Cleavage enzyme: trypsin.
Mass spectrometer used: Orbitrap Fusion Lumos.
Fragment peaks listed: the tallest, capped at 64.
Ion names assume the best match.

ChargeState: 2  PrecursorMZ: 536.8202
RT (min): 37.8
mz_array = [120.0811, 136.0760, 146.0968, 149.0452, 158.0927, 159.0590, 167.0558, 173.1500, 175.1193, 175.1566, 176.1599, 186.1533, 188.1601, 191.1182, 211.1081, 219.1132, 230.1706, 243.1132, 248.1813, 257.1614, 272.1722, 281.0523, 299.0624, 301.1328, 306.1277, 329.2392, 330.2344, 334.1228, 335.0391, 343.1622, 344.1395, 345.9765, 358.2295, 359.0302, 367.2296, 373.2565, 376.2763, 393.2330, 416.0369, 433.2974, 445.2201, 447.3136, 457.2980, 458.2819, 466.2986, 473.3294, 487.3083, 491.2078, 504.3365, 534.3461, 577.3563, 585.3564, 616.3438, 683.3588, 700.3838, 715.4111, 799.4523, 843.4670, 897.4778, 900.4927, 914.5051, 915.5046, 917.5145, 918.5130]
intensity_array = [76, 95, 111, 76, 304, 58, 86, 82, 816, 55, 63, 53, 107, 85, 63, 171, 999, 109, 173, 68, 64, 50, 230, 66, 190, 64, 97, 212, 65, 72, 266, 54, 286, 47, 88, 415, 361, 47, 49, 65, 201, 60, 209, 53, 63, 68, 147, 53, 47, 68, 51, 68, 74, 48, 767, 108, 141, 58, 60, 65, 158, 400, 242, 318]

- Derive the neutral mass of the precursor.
  1071.626 Da; that is (m/z − 1.00728) times 2.

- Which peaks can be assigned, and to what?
  175.1193 → y1
373.2565 → y3
616.3438 → y5
715.4111 → y6
358.2295 → b1
457.2980 → b2
585.3564 → b3
700.3838 → b4
799.4523 → b5
158.0927 → y1-NH3
257.1614 → y2-NH3
683.3588 → b4-NH3
330.2344 → a1
343.1622 → int. VQD
230.1706 → cleaved tag

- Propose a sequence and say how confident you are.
  - [TMT6plex]-QVQDVVR (prob. 95%)